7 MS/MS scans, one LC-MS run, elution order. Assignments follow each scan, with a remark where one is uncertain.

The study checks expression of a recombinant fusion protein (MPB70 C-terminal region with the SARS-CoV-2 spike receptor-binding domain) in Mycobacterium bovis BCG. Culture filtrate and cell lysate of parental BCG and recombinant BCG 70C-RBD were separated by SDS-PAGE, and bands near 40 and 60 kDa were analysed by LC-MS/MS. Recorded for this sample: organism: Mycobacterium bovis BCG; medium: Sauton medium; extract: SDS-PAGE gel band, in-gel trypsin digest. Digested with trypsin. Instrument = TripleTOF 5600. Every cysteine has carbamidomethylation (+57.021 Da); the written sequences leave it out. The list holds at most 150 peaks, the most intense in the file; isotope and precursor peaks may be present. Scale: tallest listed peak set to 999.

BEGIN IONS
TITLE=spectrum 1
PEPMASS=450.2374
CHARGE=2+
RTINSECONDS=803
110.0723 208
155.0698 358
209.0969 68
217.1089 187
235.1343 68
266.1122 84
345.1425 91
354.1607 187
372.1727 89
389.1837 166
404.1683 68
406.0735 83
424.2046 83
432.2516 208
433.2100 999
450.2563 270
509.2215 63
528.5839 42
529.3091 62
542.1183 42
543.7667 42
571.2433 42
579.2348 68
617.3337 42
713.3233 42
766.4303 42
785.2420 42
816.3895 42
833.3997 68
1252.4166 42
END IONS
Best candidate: GAPGGAGVSAR [tentative]
Annotation: 432.2516 = y4 | 617.3337 = y7

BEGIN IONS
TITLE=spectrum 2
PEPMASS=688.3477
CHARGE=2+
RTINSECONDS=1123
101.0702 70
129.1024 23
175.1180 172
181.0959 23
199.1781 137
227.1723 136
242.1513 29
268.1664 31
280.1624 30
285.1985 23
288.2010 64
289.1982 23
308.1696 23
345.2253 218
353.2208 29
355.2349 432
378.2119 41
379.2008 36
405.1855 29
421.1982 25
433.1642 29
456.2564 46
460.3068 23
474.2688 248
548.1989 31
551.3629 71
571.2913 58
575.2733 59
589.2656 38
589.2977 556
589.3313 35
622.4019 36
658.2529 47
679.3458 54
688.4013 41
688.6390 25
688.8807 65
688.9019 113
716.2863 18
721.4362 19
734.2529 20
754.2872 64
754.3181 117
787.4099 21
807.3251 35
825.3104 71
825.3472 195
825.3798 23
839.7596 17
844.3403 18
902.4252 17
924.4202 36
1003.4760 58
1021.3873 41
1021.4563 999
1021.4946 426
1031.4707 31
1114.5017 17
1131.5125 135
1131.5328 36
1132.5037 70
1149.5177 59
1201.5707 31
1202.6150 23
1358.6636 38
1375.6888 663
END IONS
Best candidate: none found

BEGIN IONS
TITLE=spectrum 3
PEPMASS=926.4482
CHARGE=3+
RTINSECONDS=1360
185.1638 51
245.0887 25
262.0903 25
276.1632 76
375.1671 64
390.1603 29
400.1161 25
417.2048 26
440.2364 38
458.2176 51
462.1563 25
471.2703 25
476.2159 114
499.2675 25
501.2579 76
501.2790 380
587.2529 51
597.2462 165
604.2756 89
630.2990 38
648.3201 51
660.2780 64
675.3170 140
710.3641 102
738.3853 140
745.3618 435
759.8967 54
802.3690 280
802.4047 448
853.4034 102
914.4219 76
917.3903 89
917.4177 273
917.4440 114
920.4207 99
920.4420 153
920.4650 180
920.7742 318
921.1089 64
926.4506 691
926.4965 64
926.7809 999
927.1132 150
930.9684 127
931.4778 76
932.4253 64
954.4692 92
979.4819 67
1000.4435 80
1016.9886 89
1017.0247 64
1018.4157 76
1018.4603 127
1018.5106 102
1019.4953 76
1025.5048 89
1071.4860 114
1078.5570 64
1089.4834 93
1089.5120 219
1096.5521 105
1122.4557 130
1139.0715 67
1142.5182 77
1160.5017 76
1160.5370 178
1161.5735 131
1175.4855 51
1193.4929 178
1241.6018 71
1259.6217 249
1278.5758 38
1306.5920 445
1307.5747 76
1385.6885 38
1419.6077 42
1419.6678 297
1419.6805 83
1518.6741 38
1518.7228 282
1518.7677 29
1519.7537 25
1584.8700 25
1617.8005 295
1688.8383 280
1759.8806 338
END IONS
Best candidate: no peptide assigned

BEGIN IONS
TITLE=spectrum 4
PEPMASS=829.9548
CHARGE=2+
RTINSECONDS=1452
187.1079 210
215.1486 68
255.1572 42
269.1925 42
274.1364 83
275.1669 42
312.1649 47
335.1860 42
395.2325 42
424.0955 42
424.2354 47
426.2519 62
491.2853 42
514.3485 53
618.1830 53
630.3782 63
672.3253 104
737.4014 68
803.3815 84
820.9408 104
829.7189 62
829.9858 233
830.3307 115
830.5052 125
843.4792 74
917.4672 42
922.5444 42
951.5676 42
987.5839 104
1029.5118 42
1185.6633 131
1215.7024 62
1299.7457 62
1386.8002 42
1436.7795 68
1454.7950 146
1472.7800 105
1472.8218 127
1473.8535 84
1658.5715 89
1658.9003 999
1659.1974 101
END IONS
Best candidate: WEKLDNFINRPVK [tentative]
Annotation: 987.5839 = y8 | 1215.7024 = y10 | 1472.8218 = y12 | 672.3253 = b5 | 1454.7950 = y12-H2O | 1029.5118 = b8-NH3 | 820.9408 = prec-H2O 2+ | 1658.9003 = prec

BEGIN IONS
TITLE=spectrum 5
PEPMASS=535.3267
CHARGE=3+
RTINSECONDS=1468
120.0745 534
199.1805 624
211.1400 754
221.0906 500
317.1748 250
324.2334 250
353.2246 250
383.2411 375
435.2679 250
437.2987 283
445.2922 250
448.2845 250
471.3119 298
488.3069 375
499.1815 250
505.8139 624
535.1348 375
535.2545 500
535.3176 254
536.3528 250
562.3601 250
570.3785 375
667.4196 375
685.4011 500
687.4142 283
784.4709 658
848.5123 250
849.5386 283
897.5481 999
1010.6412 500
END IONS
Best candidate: unassigned

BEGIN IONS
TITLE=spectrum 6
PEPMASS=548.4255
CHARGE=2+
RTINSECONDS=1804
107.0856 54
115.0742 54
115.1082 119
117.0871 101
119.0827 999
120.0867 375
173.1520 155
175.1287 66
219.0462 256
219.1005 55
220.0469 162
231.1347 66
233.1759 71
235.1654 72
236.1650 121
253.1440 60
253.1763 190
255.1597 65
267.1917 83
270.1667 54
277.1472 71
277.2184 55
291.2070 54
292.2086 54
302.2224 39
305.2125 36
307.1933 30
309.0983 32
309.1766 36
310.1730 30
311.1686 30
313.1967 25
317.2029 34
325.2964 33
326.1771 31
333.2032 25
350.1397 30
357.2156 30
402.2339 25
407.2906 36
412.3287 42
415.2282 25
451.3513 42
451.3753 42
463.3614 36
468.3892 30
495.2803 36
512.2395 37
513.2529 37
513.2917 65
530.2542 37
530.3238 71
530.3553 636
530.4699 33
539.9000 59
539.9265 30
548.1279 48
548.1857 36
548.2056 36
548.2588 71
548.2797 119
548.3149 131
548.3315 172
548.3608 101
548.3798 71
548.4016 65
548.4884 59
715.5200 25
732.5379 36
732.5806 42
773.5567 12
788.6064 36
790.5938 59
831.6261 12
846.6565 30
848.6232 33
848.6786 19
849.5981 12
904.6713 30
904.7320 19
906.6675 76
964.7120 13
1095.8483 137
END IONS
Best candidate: no confident match

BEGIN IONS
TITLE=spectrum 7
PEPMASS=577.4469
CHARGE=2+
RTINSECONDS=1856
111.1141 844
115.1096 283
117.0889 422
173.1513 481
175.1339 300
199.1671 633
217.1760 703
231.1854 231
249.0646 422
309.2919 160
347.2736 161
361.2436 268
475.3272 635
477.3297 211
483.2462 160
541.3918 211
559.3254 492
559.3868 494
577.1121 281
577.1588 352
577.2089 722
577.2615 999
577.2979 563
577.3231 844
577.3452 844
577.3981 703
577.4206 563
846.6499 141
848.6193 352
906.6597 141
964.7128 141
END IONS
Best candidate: unidentified